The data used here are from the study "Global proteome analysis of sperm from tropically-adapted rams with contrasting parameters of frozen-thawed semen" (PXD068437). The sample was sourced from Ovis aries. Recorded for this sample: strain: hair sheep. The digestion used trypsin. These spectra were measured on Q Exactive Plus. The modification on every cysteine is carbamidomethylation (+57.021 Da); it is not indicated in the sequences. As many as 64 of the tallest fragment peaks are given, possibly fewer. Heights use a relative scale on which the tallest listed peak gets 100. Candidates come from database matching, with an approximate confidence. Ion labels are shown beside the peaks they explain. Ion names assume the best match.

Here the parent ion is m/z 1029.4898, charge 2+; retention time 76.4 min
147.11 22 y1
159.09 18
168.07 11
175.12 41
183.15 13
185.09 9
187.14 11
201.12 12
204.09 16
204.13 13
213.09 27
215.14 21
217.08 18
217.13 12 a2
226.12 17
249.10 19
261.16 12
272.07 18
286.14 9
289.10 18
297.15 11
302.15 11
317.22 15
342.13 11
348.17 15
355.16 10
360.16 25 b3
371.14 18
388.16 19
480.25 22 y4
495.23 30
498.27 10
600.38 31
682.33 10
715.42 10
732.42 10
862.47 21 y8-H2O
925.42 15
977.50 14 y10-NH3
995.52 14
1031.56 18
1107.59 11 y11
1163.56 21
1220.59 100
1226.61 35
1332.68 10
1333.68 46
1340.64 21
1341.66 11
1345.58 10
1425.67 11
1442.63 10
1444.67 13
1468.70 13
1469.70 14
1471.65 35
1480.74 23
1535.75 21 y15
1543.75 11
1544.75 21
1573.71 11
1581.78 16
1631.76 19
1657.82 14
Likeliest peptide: FPDYPDESLGGSSLIFADK 90%
PTMs: none | Chemical formula: C94H136N20O32 | Theoretical neutral mass: 2056.9630 Da | Precursor error: +1.0 ppm | Intensity explained: 12% | Backbone bonds with an ion: 5 of 18 | Neutral mass: 2056.965 Da | Residues the ladder does not order: F1-D3, P5-S8, L9-I15, F16-D18